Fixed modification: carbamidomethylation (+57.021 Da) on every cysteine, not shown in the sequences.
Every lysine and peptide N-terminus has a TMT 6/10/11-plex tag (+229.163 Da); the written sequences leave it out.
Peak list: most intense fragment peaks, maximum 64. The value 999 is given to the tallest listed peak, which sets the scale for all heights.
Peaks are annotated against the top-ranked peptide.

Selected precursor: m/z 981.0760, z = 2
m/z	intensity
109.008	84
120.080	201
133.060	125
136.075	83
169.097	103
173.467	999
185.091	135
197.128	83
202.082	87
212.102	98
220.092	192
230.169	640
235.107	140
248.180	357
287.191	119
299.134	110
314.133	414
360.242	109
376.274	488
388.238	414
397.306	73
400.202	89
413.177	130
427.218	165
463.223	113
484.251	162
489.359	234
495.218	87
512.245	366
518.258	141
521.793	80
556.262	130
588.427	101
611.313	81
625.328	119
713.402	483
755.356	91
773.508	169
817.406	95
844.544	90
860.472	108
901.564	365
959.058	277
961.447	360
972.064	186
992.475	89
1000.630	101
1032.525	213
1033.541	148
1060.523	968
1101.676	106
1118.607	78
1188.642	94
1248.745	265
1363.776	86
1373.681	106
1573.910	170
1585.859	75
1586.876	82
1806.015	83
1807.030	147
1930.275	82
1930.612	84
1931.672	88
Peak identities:
* 120.080 = imm F
* 230.169 = tag ion
* 287.191 = b1
* 360.242 = a2
* 376.274 = y1
* 388.238 = b2
* 427.218 = int TPLN(+0.98)
* 489.359 = y2
* 588.427 = y3
* 713.402 = b5
* 773.508 = y5
* 844.544 = y6
* 860.472 = b6
* 901.564 = y7
* 972.064 = precursor-H2O++
* 1000.630 = y8
* 1101.676 = y9
* 1188.642 = b10
* 1248.745 = y10
* 1363.776 = y11
* 1573.910 = y13
* 1585.859 = b14
Peptide candidates: {"GTPLN(+0.98)FTVGAGQVIK": "almost certain, 99%"}
Elemental formula: C84[13C]8H151N19[15N]2O25
Protein match: peptidylprolyl isomerase (CTHT_0068320, G0SH14)

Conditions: In terms of species, the sample is from Thermochaetoides thermophila. Sample details: strain: CGMCC 3.17990; material: mycelium; medium: CCM medium; time: 3 days growth; temperature: 30, 50 and 55 °C mixed in one TMT set; fraction: 15. Protease for the digest: trypsin. The spectra come from Q Exactive Plus, and fragmentation was by HCD.